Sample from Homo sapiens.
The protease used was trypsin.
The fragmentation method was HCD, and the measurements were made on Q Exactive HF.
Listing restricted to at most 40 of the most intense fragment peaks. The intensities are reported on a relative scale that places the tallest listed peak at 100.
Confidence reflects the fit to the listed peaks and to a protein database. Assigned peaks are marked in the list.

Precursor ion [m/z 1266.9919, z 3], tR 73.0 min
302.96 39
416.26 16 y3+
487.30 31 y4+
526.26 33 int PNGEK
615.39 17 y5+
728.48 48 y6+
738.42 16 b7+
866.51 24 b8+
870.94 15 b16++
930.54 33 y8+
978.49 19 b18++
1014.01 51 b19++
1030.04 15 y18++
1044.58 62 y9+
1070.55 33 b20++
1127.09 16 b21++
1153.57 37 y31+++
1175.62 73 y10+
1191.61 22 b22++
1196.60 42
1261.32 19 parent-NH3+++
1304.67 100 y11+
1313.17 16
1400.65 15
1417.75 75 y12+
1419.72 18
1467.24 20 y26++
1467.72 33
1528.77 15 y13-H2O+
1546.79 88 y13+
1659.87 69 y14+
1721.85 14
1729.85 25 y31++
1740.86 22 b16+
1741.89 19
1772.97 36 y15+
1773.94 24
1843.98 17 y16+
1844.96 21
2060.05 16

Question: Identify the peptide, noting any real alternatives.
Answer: IVKPNGEKPDEFESGISQALLELEMNSDLKAQLR
P(correct): 0.99
Lower-ranked matches: none close